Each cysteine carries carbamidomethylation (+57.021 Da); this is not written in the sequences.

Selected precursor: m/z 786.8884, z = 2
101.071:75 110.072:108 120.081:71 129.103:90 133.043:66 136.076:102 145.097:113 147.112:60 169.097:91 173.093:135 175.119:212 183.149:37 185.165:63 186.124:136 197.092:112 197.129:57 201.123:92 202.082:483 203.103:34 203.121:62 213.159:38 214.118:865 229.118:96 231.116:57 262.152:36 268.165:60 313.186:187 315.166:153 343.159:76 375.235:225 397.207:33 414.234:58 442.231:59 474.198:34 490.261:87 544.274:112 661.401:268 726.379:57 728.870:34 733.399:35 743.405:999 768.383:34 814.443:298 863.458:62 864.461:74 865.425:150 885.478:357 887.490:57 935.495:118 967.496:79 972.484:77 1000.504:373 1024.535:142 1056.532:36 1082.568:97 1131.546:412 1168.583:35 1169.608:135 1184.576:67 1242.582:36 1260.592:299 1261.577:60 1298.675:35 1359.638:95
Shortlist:
1. VNVEMDAAPGVDLSR	99%
PTMs: none | Elemental formula: C65H109N19O24S | Calculated monoisotopic mass: 1571.7614 Da | Precursor mass error: +0.6 ppm | Intensity explained: 58% | Bonds covered: 11 of 14 | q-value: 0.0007 | Measured neutral mass: 1571.762 Da
Peak identities: {"169.10": "internal AP", "175.12": "y1", "186.12": "a2", "197.09": "b2-NH3", "201.12": "internal LS", "214.12": "b2", "229.12": "internal VE", "262.15": "y2", "313.19": "b3", "343.16": "internal NVE", "375.24": "y3", "414.23": "a4", "442.23": "b4", "474.20": "internal NVEM", "490.26": "y4", "726.38": "y7-NH3", "743.41": "y7", "814.44": "y8", "885.48": "y9", "1000.50": "y10", "1131.55": "y11", "1242.58": "y12-H2O", "1260.59": "y12"}

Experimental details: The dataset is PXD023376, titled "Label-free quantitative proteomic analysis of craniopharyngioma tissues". Organism(s): Homo sapiens. Conditions of this sample: material: tumor tissue; clinical group: adamantinomatous craniopharyngioma. Digestion was done with trypsin. Fragmentation was carried out by HCD, with Q Exactive Plus as the instrument.